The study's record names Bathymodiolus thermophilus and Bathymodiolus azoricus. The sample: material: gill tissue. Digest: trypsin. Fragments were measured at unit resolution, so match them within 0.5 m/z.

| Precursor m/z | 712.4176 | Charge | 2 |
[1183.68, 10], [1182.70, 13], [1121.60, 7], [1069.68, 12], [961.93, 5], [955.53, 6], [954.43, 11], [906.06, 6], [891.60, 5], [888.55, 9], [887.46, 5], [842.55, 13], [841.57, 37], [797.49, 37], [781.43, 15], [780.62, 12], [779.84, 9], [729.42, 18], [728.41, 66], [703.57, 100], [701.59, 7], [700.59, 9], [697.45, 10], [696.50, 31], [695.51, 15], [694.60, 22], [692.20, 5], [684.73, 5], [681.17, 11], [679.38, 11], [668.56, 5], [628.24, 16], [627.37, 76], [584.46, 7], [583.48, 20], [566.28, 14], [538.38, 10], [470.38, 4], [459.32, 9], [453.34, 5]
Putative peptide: QIIDLLTPAGVQR - near certain, 99%
Chemical formula: C63H110N18O19
Calculated monoisotopic mass: 1422.8195 Da
Cleavages seen: 8 of 12
Observed mass: 1422.821 Da
Identified fragments: 453.34 b4-NH3; 459.32 y4; 470.38 b4; 566.28 b5-NH3; 583.48 b5; 584.46 b5 isotope; 627.37 y6; 628.24 y6 isotope; 668.56 a6; 679.38 b6-NH3; 696.50 b6; 697.45 b6 isotope; 703.57 parent-H2O²⁺; 728.41 y7; 729.42 y7 isotope; 797.49 b7; 841.57 y8; 842.55 y8 isotope; 1069.68 y10; 1121.60 b11; 1182.70 y11; 1183.68 y11 isotope